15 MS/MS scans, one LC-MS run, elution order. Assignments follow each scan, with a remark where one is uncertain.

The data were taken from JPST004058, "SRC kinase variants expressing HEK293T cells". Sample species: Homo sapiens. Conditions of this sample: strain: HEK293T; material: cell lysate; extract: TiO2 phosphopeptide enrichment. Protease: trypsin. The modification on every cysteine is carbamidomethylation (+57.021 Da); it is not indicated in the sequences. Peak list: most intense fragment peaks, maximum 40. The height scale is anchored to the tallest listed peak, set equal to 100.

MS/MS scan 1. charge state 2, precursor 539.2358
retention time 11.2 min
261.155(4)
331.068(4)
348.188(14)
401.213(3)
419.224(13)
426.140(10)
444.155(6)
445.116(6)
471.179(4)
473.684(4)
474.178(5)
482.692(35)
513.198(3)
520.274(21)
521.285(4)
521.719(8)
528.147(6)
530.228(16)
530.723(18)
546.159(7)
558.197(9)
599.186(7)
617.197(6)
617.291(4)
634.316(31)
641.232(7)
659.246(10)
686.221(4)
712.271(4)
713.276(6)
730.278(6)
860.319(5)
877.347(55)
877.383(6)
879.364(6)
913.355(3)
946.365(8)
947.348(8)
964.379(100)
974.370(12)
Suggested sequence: LSY(ph)NTASNK 0.99
Annotated peaks:
261.155(4) y2
331.068(4) int SY(ph)
348.188(14) y3
401.213(3) y4-H2O
419.224(13) y4
426.140(10) b3-H2O
444.155(6) b3
445.116(6) int SY(ph)N
471.179(4) unassigned
473.684(4) y8-H2O^2
474.178(5) y8-NH3^2
482.692(35) y8^2
513.198(3) unassigned
520.274(21) y5
521.285(4) unassigned
521.719(8) unassigned
528.147(6) unassigned
530.228(16) precursor-H2O^2
530.723(18) precursor-NH3^2
546.159(7) int SY(ph)NT
558.197(9) b4
599.186(7) unassigned
617.197(6) unassigned
617.291(4) y6-NH3
634.316(31) y6
641.232(7) b5-H2O
659.246(10) b5
686.221(4) unassigned
712.271(4) b6-H2O
713.276(6) unassigned
730.278(6) b6
860.319(5) y7-NH3
877.347(55) y7
877.383(6) unassigned
879.364(6) unassigned
913.355(3) b8-H2O
946.365(8) y8-H2O
947.348(8) y8-NH3
964.379(100) y8
974.370(12) unassigned

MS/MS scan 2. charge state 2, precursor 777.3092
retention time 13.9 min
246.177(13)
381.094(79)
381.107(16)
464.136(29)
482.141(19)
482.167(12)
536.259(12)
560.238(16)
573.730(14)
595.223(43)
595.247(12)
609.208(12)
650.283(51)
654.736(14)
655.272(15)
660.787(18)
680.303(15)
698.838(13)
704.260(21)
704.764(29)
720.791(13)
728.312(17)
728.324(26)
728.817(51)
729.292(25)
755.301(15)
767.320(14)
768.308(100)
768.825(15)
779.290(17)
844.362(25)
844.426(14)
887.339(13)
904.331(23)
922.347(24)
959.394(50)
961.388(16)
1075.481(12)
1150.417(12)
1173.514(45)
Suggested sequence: VSS(ph)QIDTQDSS(ph)VK 0.15; or VS(ph)SQIDTQDSS(ph)VK 0.15; or VSS(ph)QIDT(ph)QDSSVK 0.15; or VSS(ph)QIDTQDS(ph)SVK 0.15; or something unlisted 0.40
These differ only in where the modification sits.
Annotated peaks under the best match:
246.177(13) y2
381.094(79) unassigned
381.107(16) unassigned
464.136(29) unassigned
482.141(19) unassigned
482.167(12) b4
536.259(12) unassigned
560.238(16) unassigned
573.730(14) unassigned
595.223(43) unassigned
595.247(12) b5
609.208(12) unassigned
650.283(51) unassigned
654.736(14) unassigned
655.272(15) unassigned
660.787(18) unassigned
680.303(15) unassigned
698.838(13) unassigned
704.260(21) unassigned
704.764(29) unassigned
720.791(13) unassigned
728.312(17) unassigned
728.324(26) precursor-H3PO4^2
728.817(51) unassigned
729.292(25) unassigned
755.301(15) unassigned
767.320(14) unassigned
768.308(100) precursor-H2O^2
768.825(15) unassigned
779.290(17) unassigned
844.362(25) unassigned
844.426(14) unassigned
887.339(13) unassigned
904.331(23) unassigned
922.347(24) b8-NH3
959.394(50) unassigned
961.388(16) unassigned
1075.481(12) unassigned
1150.417(12) unassigned
1173.514(45) unassigned

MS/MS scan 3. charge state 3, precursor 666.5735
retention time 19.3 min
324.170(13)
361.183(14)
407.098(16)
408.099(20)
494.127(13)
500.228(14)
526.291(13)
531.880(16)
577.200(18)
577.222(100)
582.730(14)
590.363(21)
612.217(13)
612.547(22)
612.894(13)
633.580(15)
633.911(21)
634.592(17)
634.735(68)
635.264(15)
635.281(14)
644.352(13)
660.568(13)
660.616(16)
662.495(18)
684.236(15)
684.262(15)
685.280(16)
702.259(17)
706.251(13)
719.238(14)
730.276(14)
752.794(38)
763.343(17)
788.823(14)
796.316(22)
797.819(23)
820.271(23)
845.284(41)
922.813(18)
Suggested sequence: Y(ph)YSHVDYRDY(ph)DEGR 0.70; or YY(ph)SHVDYRDY(ph)DEGR 0.30
These differ only in where the modification sits.
Annotated peaks under the best match:
324.170(13) unassigned
361.183(14) y3
407.098(16) b2
408.099(20) unassigned
494.127(13) b3
500.228(14) unassigned
526.291(13) unassigned
531.880(16) unassigned
577.200(18) unassigned
577.222(100) y8^2
582.730(14) b8^2
590.363(21) unassigned
612.217(13) unassigned
612.547(22) unassigned
612.894(13) unassigned
633.580(15) unassigned
633.911(21) precursor-H3PO4^3
634.592(17) unassigned
634.735(68) y9^2
635.264(15) unassigned
635.281(14) unassigned
644.352(13) unassigned
660.568(13) precursor-H2O^3
660.616(16) unassigned
662.495(18) unassigned
684.236(15) unassigned
684.262(15) y10^2
685.280(16) unassigned
702.259(17) unassigned
706.251(13) unassigned
719.238(14) y5
730.276(14) unassigned
752.794(38) y11^2
763.343(17) unassigned
788.823(14) unassigned
796.316(22) y12^2
797.819(23) unassigned
820.271(23) unassigned
845.284(41) b6
922.813(18) unassigned

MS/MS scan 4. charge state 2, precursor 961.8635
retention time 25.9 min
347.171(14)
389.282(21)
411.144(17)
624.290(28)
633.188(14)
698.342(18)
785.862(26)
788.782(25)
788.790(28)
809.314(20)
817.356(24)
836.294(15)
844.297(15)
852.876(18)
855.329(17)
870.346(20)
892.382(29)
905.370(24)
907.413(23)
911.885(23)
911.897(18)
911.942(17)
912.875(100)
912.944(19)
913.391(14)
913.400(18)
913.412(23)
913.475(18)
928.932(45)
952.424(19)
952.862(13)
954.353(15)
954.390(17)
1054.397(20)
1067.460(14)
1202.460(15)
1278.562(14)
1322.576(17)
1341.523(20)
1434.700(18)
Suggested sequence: FAQHGT(ph)FEY(ph)EYSQR 0.35; or FAQHGT(ph)FEYEY(ph)SQR 0.20; or FAQHGTFEY(ph)EYS(ph)QR 0.20; or FAQHGTFEYEY(ph)S(ph)QR 0.05; or something unlisted 0.20
These differ only in where the modification sits.
Annotated peaks under the best match:
347.171(14) b3
389.282(21) unassigned
411.144(17) unassigned
624.290(28) b6-H3PO4
633.188(14) unassigned
698.342(18) unassigned
785.862(26) unassigned
788.782(25) y11^2
788.790(28) unassigned
809.314(20) unassigned
817.356(24) unassigned
836.294(15) unassigned
844.297(15) y12-NH3^2
852.876(18) unassigned
855.329(17) unassigned
870.346(20) unassigned
892.382(29) unassigned
905.370(24) unassigned
907.413(23) unassigned
911.885(23) unassigned
911.897(18) unassigned
911.942(17) unassigned
912.875(100) precursor-H3PO4^2
912.944(19) unassigned
913.391(14) unassigned
913.400(18) unassigned
913.412(23) unassigned
913.475(18) unassigned
928.932(45) unassigned
952.424(19) unassigned
952.862(13) precursor-H2O^2
954.353(15) unassigned
954.390(17) unassigned
1054.397(20) y7
1067.460(14) unassigned
1202.460(15) unassigned
1278.562(14) unassigned
1322.576(17) unassigned
1341.523(20) y10-H3PO4
1434.700(18) unassigned

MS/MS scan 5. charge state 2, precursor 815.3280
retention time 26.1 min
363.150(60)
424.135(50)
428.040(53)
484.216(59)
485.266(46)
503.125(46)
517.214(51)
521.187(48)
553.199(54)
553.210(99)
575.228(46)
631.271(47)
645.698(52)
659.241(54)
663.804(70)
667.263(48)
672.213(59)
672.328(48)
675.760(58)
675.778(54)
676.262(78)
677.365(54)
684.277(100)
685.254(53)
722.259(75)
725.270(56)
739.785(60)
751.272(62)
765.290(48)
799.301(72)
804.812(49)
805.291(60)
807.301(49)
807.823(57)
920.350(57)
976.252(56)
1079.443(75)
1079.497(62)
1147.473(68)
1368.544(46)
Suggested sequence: DFCQGNQLNYY(ph)K 0.70; or DFCQGNQLNY(ph)YK 0.20
These differ only in where the modification sits.
Annotated peaks under the best match:
363.150(60) unassigned
424.135(50) unassigned
428.040(53) unassigned
484.216(59) unassigned
485.266(46) unassigned
503.125(46) unassigned
517.214(51) unassigned
521.187(48) unassigned
553.199(54) unassigned
553.210(99) y3
575.228(46) unassigned
631.271(47) unassigned
645.698(52) unassigned
659.241(54) unassigned
663.804(70) unassigned
667.263(48) unassigned
672.213(59) unassigned
672.328(48) unassigned
675.760(58) y10-NH3^2
675.778(54) unassigned
676.262(78) y10-NH3^2 isotope
677.365(54) unassigned
684.277(100) y10^2
685.254(53) unassigned
722.259(75) b6
725.270(56) unassigned
739.785(60) unassigned
751.272(62) unassigned
765.290(48) unassigned
799.301(72) unassigned
804.812(49) unassigned
805.291(60) unassigned
807.301(49) unassigned
807.823(57) unassigned
920.350(57) unassigned
976.252(56) unassigned
1079.443(75) y8
1079.497(62) unassigned
1147.473(68) unassigned
1368.544(46) unassigned

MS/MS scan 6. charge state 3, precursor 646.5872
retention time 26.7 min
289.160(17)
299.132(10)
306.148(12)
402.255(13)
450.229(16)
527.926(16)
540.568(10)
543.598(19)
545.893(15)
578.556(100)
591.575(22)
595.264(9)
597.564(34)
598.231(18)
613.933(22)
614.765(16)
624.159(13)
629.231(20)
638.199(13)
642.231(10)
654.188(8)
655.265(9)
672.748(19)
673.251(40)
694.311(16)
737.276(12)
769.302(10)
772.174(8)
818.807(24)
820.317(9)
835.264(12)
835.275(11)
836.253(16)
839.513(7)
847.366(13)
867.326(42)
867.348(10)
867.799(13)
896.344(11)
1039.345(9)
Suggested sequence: FGPYESY(ph)DSRS(ph)SLGGR 0.30; or FGPYESY(ph)DSRSS(ph)LGGR 0.25; or FGPYESY(ph)DS(ph)RSSLGGR 0.20; or something unlisted 0.25
These differ only in where the modification sits.
Annotated peaks under the best match:
289.160(17) y3
299.132(10) unassigned
306.148(12) unassigned
402.255(13) unassigned
450.229(16) unassigned
527.926(16) unassigned
540.568(10) unassigned
543.598(19) unassigned
545.893(15) unassigned
578.556(100) y14^3
591.575(22) unassigned
595.264(9) unassigned
597.564(34) y15^3
598.231(18) unassigned
613.933(22) precursor-H3PO4^3
614.765(16) unassigned
624.159(13) unassigned
629.231(20) y10^2
638.199(13) unassigned
642.231(10) unassigned
654.188(8) unassigned
655.265(9) unassigned
672.748(19) y11^2
673.251(40) unassigned
694.311(16) unassigned
737.276(12) y12^2
769.302(10) unassigned
772.174(8) unassigned
818.807(24) y13^2
820.317(9) unassigned
835.264(12) unassigned
835.275(11) unassigned
836.253(16) unassigned
839.513(7) unassigned
847.366(13) unassigned
867.326(42) y14^2
867.348(10) unassigned
867.799(13) unassigned
896.344(11) unassigned
1039.345(9) b8

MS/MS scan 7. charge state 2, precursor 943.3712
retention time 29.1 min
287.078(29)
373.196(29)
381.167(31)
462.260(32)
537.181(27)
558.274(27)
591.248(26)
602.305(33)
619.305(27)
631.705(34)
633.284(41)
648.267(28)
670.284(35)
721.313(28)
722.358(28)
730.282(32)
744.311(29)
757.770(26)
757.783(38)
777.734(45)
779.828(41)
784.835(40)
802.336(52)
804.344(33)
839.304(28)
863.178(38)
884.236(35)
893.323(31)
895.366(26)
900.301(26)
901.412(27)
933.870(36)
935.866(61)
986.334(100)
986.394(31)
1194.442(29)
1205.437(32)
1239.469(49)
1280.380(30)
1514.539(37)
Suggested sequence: CVICGGPGVSDAY(ph)YCK 0.45; or CVICGGPGVSDAYY(ph)CK 0.35; or CVICGGPGVS(ph)DAYYCK 0.05
These differ only in where the modification sits.
Annotated peaks under the best match:
287.078(29) unassigned
373.196(29) b3
381.167(31) unassigned
462.260(32) unassigned
537.181(27) unassigned
558.274(27) unassigned
591.248(26) unassigned
602.305(33) unassigned
619.305(27) unassigned
631.705(34) unassigned
633.284(41) unassigned
648.267(28) unassigned
670.284(35) unassigned
721.313(28) unassigned
722.358(28) unassigned
730.282(32) unassigned
744.311(29) b7
757.770(26) unassigned
757.783(38) unassigned
777.734(45) unassigned
779.828(41) unassigned
784.835(40) unassigned
802.336(52) unassigned
804.344(33) unassigned
839.304(28) unassigned
863.178(38) unassigned
884.236(35) unassigned
893.323(31) unassigned
895.366(26) unassigned
900.301(26) unassigned
901.412(27) unassigned
933.870(36) unassigned
935.866(61) unassigned
986.334(100) y7
986.394(31) unassigned
1194.442(29) unassigned
1205.437(32) unassigned
1239.469(49) y10
1280.380(30) unassigned
1514.539(37) unassigned

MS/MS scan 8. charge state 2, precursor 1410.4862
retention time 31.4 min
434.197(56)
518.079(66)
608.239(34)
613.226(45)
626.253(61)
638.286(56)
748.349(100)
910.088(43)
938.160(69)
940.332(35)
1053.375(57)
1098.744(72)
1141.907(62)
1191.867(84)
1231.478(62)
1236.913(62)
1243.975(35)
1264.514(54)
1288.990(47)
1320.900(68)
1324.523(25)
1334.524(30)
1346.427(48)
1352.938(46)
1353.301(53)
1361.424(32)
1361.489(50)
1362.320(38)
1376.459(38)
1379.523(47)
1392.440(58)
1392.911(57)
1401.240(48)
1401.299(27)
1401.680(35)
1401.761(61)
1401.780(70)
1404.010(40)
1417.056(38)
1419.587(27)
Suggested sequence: GAYGGGYGGYDDY(ph)GGYNDGY(ph)GFGSDR 0.20; or GAYGGGYGGYDDY(ph)GGY(ph)NDGYGFGSDR 0.10; or GAYGGGYGGY(ph)DDYGGYNDGY(ph)GFGSDR 0.10; or GAYGGGYGGYDDYGGY(ph)NDGY(ph)GFGSDR 0.05; or something unlisted 0.55
These differ only in where the modification sits.
Annotated peaks under the best match:
434.197(56) y4
518.079(66) unassigned
608.239(34) b7-H2O
613.226(45) unassigned
626.253(61) b7
638.286(56) y6
748.349(100) unassigned
910.088(43) unassigned
938.160(69) unassigned
940.332(35) unassigned
1053.375(57) y9
1098.744(72) unassigned
1141.907(62) unassigned
1191.867(84) unassigned
1231.478(62) unassigned
1236.913(62) unassigned
1243.975(35) unassigned
1264.514(54) unassigned
1288.990(47) unassigned
1320.900(68) unassigned
1324.523(25) unassigned
1334.524(30) unassigned
1346.427(48) y24^2
1352.938(46) unassigned
1353.301(53) unassigned
1361.424(32) unassigned
1361.489(50) precursor-H3PO4^2
1362.320(38) unassigned
1376.459(38) b13
1379.523(47) unassigned
1392.440(58) unassigned
1392.911(57) unassigned
1401.240(48) unassigned
1401.299(27) unassigned
1401.680(35) unassigned
1401.761(61) unassigned
1401.780(70) unassigned
1404.010(40) unassigned
1417.056(38) unassigned
1419.587(27) unassigned

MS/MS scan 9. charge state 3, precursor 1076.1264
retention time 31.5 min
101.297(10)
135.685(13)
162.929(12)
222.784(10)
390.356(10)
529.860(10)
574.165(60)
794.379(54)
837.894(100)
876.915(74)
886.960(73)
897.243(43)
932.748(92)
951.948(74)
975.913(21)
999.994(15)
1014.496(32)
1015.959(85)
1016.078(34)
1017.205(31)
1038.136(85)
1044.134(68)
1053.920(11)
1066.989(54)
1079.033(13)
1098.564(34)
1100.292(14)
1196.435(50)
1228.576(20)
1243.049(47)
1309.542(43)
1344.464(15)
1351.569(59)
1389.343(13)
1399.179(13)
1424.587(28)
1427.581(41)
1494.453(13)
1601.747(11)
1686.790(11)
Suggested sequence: ERTDVIQGDDVADATSEVEVSS(ph)TSETT(ph)PK 0.15; or ERTDVIQGDDVADATSEVEVSSTS(ph)ETT(ph)PK 0.10; or ERTDVIQGDDVADATSEVEVS(ph)STSETT(ph)PK 0.05; or something unlisted 0.70
These differ only in where the modification sits.
Annotated peaks under the best match:
101.297(10) unassigned
135.685(13) unassigned
162.929(12) unassigned
222.784(10) unassigned
390.356(10) unassigned
529.860(10) unassigned
574.165(60) unassigned
794.379(54) unassigned
837.894(100) unassigned
876.915(74) unassigned
886.960(73) unassigned
897.243(43) unassigned
932.748(92) unassigned
951.948(74) unassigned
975.913(21) unassigned
999.994(15) unassigned
1014.496(32) b9
1015.959(85) b19^2
1016.078(34) unassigned
1017.205(31) unassigned
1038.136(85) unassigned
1044.134(68) unassigned
1053.920(11) unassigned
1066.989(54) unassigned
1079.033(13) unassigned
1098.564(34) unassigned
1100.292(14) unassigned
1196.435(50) y10
1228.576(20) b11
1243.049(47) b23^2
1309.542(43) unassigned
1344.464(15) unassigned
1351.569(59) unassigned
1389.343(13) unassigned
1399.179(13) unassigned
1424.587(28) y12
1427.581(41) unassigned
1494.453(13) unassigned
1601.747(11) unassigned
1686.790(11) unassigned

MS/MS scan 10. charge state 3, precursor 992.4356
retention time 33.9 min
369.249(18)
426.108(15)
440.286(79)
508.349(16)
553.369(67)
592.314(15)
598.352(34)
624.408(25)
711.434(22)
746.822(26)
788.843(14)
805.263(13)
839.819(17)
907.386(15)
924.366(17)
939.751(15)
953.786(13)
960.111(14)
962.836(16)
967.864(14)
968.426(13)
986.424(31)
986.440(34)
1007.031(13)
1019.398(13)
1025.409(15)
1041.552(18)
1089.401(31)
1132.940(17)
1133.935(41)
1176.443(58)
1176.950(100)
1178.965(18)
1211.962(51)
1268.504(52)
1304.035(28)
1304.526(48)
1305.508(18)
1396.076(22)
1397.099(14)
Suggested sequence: LAALALASSENSSSTPEECEEMS(ph)EKPK 0.30; or LAALALASSENSSST(ph)PEECEEMSEKPK 0.25; or LAALALASSENSSS(ph)TPEECEEMSEKPK 0.15; or LAALALASSENSS(ph)STPEECEEMSEKPK 0.10; or something unlisted 0.20
These differ only in where the modification sits.
Annotated peaks under the best match:
369.249(18) b4
426.108(15) unassigned
440.286(79) b5
508.349(16) unassigned
553.369(67) b6
592.314(15) unassigned
598.352(34) unassigned
624.408(25) b7
711.434(22) b8
746.822(26) unassigned
788.843(14) unassigned
805.263(13) unassigned
839.819(17) unassigned
907.386(15) unassigned
924.366(17) y15^2
939.751(15) unassigned
953.786(13) unassigned
960.111(14) unassigned
962.836(16) unassigned
967.864(14) y16^2
968.426(13) unassigned
986.424(31) precursor-H2O^3
986.440(34) unassigned
1007.031(13) unassigned
1019.398(13) unassigned
1025.409(15) unassigned
1041.552(18) b11
1089.401(31) y18^2
1132.940(17) y19^2
1133.935(41) unassigned
1176.443(58) y20^2
1176.950(100) y20^2 isotope
1178.965(18) unassigned
1211.962(51) y21^2
1268.504(52) y22^2
1304.035(28) y23^2
1304.526(48) y23^2 isotope
1305.508(18) unassigned
1396.076(22) y25^2
1397.099(14) unassigned

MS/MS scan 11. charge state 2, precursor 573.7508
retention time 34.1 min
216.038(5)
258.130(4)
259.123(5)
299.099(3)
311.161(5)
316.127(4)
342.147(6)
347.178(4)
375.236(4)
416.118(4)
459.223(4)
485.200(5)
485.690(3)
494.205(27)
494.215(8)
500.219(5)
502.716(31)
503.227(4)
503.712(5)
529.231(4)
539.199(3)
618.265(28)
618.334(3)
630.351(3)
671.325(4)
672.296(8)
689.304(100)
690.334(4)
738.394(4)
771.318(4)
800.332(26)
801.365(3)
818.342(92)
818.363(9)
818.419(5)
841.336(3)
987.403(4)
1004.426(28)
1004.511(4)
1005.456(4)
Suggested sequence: AAWEAY(ph)LSR 0.99
Annotated peaks:
216.038(5) unassigned
258.130(4) unassigned
259.123(5) unassigned
299.099(3) unassigned
311.161(5) unassigned
316.127(4) int WE
342.147(6) unassigned
347.178(4) unassigned
375.236(4) y3
416.118(4) unassigned
459.223(4) unassigned
485.200(5) unassigned
485.690(3) unassigned
494.205(27) y7-NH3^2
494.215(8) unassigned
500.219(5) unassigned
502.716(31) y7^2
503.227(4) unassigned
503.712(5) unassigned
529.231(4) unassigned
539.199(3) unassigned
618.265(28) y4
618.334(3) unassigned
630.351(3) unassigned
671.325(4) unassigned
672.296(8) unassigned
689.304(100) y5
690.334(4) unassigned
738.394(4) unassigned
771.318(4) unassigned
800.332(26) y6-H2O
801.365(3) unassigned
818.342(92) y6
818.363(9) unassigned
818.419(5) unassigned
841.336(3) unassigned
987.403(4) y7-NH3
1004.426(28) y7
1004.511(4) unassigned
1005.456(4) unassigned

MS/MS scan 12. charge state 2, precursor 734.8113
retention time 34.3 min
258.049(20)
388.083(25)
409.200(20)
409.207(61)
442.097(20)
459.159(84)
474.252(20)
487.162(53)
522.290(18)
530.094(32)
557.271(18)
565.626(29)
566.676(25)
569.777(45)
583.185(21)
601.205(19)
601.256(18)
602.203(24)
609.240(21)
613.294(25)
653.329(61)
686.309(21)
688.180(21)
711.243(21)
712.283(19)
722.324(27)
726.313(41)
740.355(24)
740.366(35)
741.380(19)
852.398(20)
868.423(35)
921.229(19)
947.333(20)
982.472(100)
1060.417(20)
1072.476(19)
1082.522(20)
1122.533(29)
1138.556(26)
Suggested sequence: Y(ph)SGVNQSMLFDK 0.99
Annotated peaks:
258.049(20) unassigned
388.083(25) b3
409.200(20) unassigned
409.207(61) y3
442.097(20) unassigned
459.159(84) unassigned
474.252(20) unassigned
487.162(53) b4
522.290(18) y4
530.094(32) unassigned
557.271(18) unassigned
565.626(29) unassigned
566.676(25) unassigned
569.777(45) y10^2
583.185(21) b5-H2O
601.205(19) b5
601.256(18) unassigned
602.203(24) unassigned
609.240(21) unassigned
613.294(25) y11^2
653.329(61) y5
686.309(21) unassigned
688.180(21) unassigned
711.243(21) b6-H2O
712.283(19) unassigned
722.324(27) unassigned
726.313(41) precursor-NH3^2
740.355(24) unassigned
740.366(35) y6
741.380(19) unassigned
852.398(20) unassigned
868.423(35) y7
921.229(19) unassigned
947.333(20) b8
982.472(100) y8
1060.417(20) b9
1072.476(19) unassigned
1082.522(20) unassigned
1122.533(29) unassigned
1138.556(26) y10

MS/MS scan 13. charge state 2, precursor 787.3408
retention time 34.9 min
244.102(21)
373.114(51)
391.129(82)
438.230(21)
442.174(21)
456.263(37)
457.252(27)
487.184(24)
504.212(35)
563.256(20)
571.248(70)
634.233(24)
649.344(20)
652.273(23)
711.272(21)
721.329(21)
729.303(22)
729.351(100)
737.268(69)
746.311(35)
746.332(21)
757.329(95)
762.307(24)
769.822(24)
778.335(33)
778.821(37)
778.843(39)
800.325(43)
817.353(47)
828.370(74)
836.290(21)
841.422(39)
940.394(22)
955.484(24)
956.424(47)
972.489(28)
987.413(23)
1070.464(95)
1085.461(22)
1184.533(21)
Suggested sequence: CTELNQAWSS(ph)LGK 0.65; or CTELNQAWS(ph)SLGK 0.35
These differ only in where the modification sits.
Annotated peaks under the best match:
244.102(21) unassigned
373.114(51) b3-H2O
391.129(82) b3
438.230(21) unassigned
442.174(21) unassigned
456.263(37) unassigned
457.252(27) unassigned
487.184(24) unassigned
504.212(35) b4
563.256(20) unassigned
571.248(70) y5
634.233(24) unassigned
649.344(20) unassigned
652.273(23) unassigned
711.272(21) unassigned
721.329(21) unassigned
729.303(22) unassigned
729.351(100) unassigned
737.268(69) unassigned
746.311(35) b6
746.332(21) unassigned
757.329(95) y6
762.307(24) unassigned
769.822(24) unassigned
778.335(33) precursor-H2O^2
778.821(37) precursor-NH3^2
778.843(39) precursor-H2O^2 isotope
800.325(43) b7-NH3
817.353(47) b7
828.370(74) y7
836.290(21) unassigned
841.422(39) unassigned
940.394(22) unassigned
955.484(24) unassigned
956.424(47) y8
972.489(28) y9-H3PO4
987.413(23) unassigned
1070.464(95) y9
1085.461(22) unassigned
1184.533(21) unassigned

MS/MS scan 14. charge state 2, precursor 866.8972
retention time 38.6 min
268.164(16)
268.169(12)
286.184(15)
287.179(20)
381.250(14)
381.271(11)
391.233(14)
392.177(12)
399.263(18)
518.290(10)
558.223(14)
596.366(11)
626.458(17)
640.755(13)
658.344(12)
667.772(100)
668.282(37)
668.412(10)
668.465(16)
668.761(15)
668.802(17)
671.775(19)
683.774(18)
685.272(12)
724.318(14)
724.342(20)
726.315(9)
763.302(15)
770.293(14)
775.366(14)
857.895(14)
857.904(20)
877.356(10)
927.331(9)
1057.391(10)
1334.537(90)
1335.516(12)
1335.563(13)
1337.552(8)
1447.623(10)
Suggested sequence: ALTLPGSSENEY(ph)IMK 0.90
Annotated peaks:
268.164(16) b3-H2O
268.169(12) unassigned
286.184(15) unassigned
287.179(20) unassigned
381.250(14) b4-H2O
381.271(11) unassigned
391.233(14) y3
392.177(12) unassigned
399.263(18) b4
518.290(10) unassigned
558.223(14) unassigned
596.366(11) unassigned
626.458(17) unassigned
640.755(13) unassigned
658.344(12) unassigned
667.772(100) y11^2
668.282(37) unassigned
668.412(10) unassigned
668.465(16) unassigned
668.761(15) unassigned
668.802(17) unassigned
671.775(19) unassigned
683.774(18) unassigned
685.272(12) unassigned
724.318(14) y12^2
724.342(20) unassigned
726.315(9) unassigned
763.302(15) y5
770.293(14) unassigned
775.366(14) unassigned
857.895(14) precursor-H2O^2
857.904(20) unassigned
877.356(10) y6
927.331(9) unassigned
1057.391(10) unassigned
1334.537(90) y11
1335.516(12) unassigned
1335.563(13) unassigned
1337.552(8) unassigned
1447.623(10) y12

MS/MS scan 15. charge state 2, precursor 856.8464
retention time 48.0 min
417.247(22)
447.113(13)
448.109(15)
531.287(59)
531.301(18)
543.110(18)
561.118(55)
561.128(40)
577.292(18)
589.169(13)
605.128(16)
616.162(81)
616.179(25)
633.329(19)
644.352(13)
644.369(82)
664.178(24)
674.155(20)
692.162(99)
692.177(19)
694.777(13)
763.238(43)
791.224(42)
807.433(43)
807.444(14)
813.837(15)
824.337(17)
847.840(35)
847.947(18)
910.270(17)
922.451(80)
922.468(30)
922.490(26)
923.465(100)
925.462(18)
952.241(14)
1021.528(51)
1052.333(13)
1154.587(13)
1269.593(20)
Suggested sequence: SDY(ph)DMVDYLNELR 0.99
Annotated peaks:
417.247(22) y3
447.113(13) unassigned
448.109(15) unassigned
531.287(59) y4
531.301(18) unassigned
543.110(18) b4-H2O
561.118(55) b4
561.128(40) unassigned
577.292(18) unassigned
589.169(13) int Y(ph)DMV
605.128(16) int DY(ph)DM
616.162(81) unassigned
616.179(25) unassigned
633.329(19) unassigned
644.352(13) unassigned
644.369(82) y5
664.178(24) unassigned
674.155(20) b5-H2O
692.162(99) b5
692.177(19) unassigned
694.777(13) unassigned
763.238(43) a6
791.224(42) b6
807.433(43) y6
807.444(14) unassigned
813.837(15) unassigned
824.337(17) unassigned
847.840(35) precursor-H2O^2
847.947(18) unassigned
910.270(17) unassigned
922.451(80) unassigned
922.468(30) y7
922.490(26) unassigned
923.465(100) unassigned
925.462(18) unassigned
952.241(14) unassigned
1021.528(51) y8
1052.333(13) unassigned
1154.587(13) unassigned
1269.593(20) unassigned